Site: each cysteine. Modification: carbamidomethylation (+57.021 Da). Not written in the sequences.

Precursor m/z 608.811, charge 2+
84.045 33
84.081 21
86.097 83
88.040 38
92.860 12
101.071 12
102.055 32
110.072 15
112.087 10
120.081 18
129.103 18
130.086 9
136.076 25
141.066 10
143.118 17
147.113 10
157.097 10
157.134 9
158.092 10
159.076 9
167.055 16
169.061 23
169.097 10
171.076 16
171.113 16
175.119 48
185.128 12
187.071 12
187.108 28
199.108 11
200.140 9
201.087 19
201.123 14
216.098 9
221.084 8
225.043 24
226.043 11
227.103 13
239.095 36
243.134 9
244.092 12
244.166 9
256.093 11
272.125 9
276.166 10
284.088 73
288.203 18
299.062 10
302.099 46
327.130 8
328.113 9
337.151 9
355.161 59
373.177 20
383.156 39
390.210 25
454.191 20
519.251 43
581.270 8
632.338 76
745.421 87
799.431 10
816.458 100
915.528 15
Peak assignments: 84.045 (imm. E-H2O), 86.097 (imm. L/I), 88.040 (a(1)+), 102.055 (imm. E), 112.087 (imm. R-NH3), 143.118 (VA-CO internal), 157.134 (AL-CO internal), 158.092 (y(1)-NH3+), 159.076 (GE-CO internal), 169.061 (GE-H2O internal), 171.113 (VA internal), 175.119 (y(1)+), 185.128 (AL internal), 187.071 (GE internal), 216.098 (NT internal), 243.134 (LE internal), 244.092 (EN internal), 276.166 (y(2)+), 284.088 (b(3)-H2O+), 302.099 (b(3)+), 383.156 (b(4)-H2O+), 390.210 (y(3)+), 454.191 (b(5)-H2O+), 519.251 (y(4)+), 632.338 (y(5)+), 745.421 (y(6)+), 799.431 (y(7)-NH3+), 816.458 (y(7)+), 915.528 (y(8)+)
Rank 1: DGEVALLENTR
Est. probability: 99%
Theoretical neutral mass: 1215.6095 Da; Explained intensity: 63%; From protein: Phosphoglycerate kinase (pgk, A0ABX6EIU9); Measured neutral mass: 1215.607 Da

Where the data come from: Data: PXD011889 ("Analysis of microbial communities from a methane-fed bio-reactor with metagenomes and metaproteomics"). Experimental condition: organism: bioreactor microbial community (Methylocystis, Pseudoxanthomonas, Meiothermus); treatment: methane with selenate as electron acceptor. Digestion was done with trypsin. Acquisition details: instrument Q Exactive Plus, fragmentation HCD.